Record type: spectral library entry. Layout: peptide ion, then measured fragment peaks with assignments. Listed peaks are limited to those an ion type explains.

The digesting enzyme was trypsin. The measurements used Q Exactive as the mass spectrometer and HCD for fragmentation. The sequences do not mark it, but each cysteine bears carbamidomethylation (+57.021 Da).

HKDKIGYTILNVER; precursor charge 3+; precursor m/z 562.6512
136.076;20 imm Y
158.092;4 y1-NH3
175.119;34 y1
187.144;21 int(TI-CO)
193.097;14 int(GY-CO)
215.139;7 int(TI)
221.092;5 int(GY)
228.134;6 int(LN)
244.129;6 int(KD)
248.150;7 b2-H2O
266.161;15 b2
287.135;5 y2-NH3
302.682;12 b5-H2O^2
304.162;8 y2
311.687;11 b5^2
322.139;4 int(GYT)
340.198;6 b6^2
357.213;4 int(DKI)
372.223;4 y6^2
403.230;14 y3
421.729;23 b7^2
463.249;13 b8-H2O^2
472.254;27 b8^2
500.246;7 y4-NH3
509.284;5 b4
517.273;63 y4
519.791;10 b9-H2O^2
528.796;19 b9^2
556.647;8 precursor-H2O^3
556.979;15 precursor-NH3^3
585.338;6 b10^2
604.357;6 b5-H2O
622.367;5 b5
630.357;100 y5
679.387;5 b6
710.893;6 y12^2
743.440;43 y6
774.940;8 y13^2
775.441;14 y13^2 iso1
842.451;7 b7
844.488;37 y7
943.500;5 b8
1007.552;7 y8
1064.573;22 y9
1177.656;5 y10
Reliability: 99%

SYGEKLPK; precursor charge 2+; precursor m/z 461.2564
70.066;8 imm P
84.081;11 imm K-NH3
86.097;4 imm L/I
101.108;1 imm K
129.102;24 y1-H2O
130.086;3 y1-NH3
136.076;19 imm Y
147.113;8 y1
187.071;1 int(GE)
223.108;100 a2
226.155;7 y2-H2O
244.165;24 y2
251.102;10 b2
297.155;1 int(GEK-H2O)
308.124;3 b3
315.166;5 int(GEK)
336.208;5 y6^2
357.249;4 y3
417.739;9 y7^2
428.250;18 int(GEKL)
437.166;1 b4
485.346;3 y4
614.386;2 y5
660.333;2 b6-H2O
671.408;25 y6
678.344;4 b6
Reliability: 99%

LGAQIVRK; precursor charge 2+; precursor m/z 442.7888
72.081;92 imm V
84.045;6 imm Q-NH3
84.081;27 imm K-NH3
86.097;100 imm L/I
101.071;16 imm Q
129.066;6 int(GA)
129.102;69 y1-H2O
130.086;13 y1-NH3
143.118;8 a2
147.113;18 y1
171.113;33 b2
200.103;10 int(AQ)
242.150;7 b3
257.124;5 int(GAQ)
303.213;5 y2
313.702;6 y5-NH3^2
322.216;4 y5^2
357.734;13 y6^2
370.208;5 b4
377.732;3 y7-NH3^2
386.245;20 y7^2
402.282;12 y3
515.366;20 y4
626.398;3 y5-NH3
643.429;13 y5
714.462;9 y6
754.458;3 y7-NH3
771.483;21 y7
Reliability: 99%

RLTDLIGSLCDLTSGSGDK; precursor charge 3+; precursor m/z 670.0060
147.113;33 y1
319.161;20 y3
389.149;16 int(LCD)
406.194;17 y4
463.215;35 y5
486.268;54 b4
550.247;64 y6
599.352;100 b5
651.295;70 y7
684.442;17 a6
712.436;51 b6
764.379;34 y8
769.458;34 b7
838.478;52 b8-H2O
856.490;58 b8
879.407;56 y9
941.577;25 a9
969.573;33 b9
1039.436;66 y10
1244.632;24 b11
Reliability: 99%

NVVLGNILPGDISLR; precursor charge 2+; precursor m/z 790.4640
175.119;8 y1
185.165;6 int(VL-CO)
186.124;55 a2
201.124;8 int(IS)
213.160;7 int(VL)
214.119;82 b2
285.156;10 int(LGN)
313.187;66 b3
384.224;5 int(VLGN)
398.241;6 int(LGNI)
426.271;5 b4
488.319;30 y4
580.308;7 b6-NH3
710.420;9 b7
757.420;100 y7
870.504;46 y8
983.588;19 y9
1097.634;17 y10
1154.654;72 y11
1267.739;46 y12
1366.808;13 y13
Reliability: 99%

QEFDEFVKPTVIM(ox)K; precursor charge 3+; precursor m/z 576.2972
120.081;98 imm F
129.102;100 y1-H2O
130.086;11 y1-NH3
147.113;18 y1
173.129;11 int(TV-CO)
181.097;6 int(PT-H2O)
199.108;6 int(PT)
201.124;7 int(TV)
228.171;7 int(VK)
230.114;12 a2
230.150;12 y2-CH4SO
235.108;7 int(FD-CO)
240.098;10 b2-H2O
241.082;15 b2-NH3
245.077;19 int(DE)
258.109;7 b2
263.103;20 int(FD)
277.118;7 y2-NH3
280.166;6 int(PTV-H2O)
294.148;26 y2
298.176;12 int(PTV)
343.234;6 y3-CH4SO
352.704;17 y6^2
392.145;25 int(EFD)
407.232;11 y3
411.261;7 int(PTVI)
416.752;12 y7^2
502.194;11 b4-H2O
503.174;8 b4-NH3
539.820;7 y9^2
570.292;9 precursor-H2O^3
570.627;11 precursor-H2O^3 iso1
604.342;8 y10^2
607.349;6 y5
629.857;9 y11-CH4SO^2
631.236;18 b5-H2O
640.403;32 y6-CH4SO
661.855;10 y11^2
704.401;49 y6
768.497;8 y7-CH4SO
778.304;22 b6-H2O
832.496;13 y7
877.372;15 b7-H2O
Reliability: 99%